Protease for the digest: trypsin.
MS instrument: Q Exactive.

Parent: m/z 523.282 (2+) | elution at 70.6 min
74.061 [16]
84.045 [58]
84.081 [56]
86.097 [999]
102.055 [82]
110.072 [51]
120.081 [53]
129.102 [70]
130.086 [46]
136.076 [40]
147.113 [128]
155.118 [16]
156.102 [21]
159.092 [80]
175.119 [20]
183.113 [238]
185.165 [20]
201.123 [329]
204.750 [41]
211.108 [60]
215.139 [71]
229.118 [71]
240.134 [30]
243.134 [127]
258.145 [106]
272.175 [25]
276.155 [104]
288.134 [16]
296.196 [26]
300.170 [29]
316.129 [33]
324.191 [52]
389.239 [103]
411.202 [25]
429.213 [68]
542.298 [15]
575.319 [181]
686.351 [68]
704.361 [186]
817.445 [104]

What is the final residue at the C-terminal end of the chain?
Residue: lysine (K).

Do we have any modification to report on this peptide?
No, none.

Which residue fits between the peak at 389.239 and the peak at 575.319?
A residue mass of 186.079, that of tryptophan (W), matches the observed gap of 186.080.

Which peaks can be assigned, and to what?
84.05 [immonium E-H2O]; 84.08 [immonium K-NH3]; 86.10 [immonium L/I]; 102.06 [a1]; 129.10 [y1-H2O]; 130.09 [y1-NH3]; 147.11 [y1]; 159.09 [immonium W]; 201.12 [a2]; 211.11 [b2-H2O]; 215.14 [IE-CO internal]; 229.12 [b2]; 243.13 [IE internal]; 258.15 [y2-H2O]; 272.18 [WL-CO internal]; 276.16 [y2]; 288.13 [EW-CO internal]; 300.17 [WL internal]; 316.13 [EW internal]; 324.19 [b3-H2O]; 389.24 [y3]; 411.20 [IEW-H2O internal]; 429.21 [IEW internal]; 542.30 [IEWL internal]; 575.32 [y4]; 686.35 [y5-H2O]; 704.36 [y5]; 817.45 [y6]

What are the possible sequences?
1) EVIEWLEK, 99%

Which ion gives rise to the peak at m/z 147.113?
Ion: y1. m/z: 147.113. Corresponds to the last residue (K), charge 1+.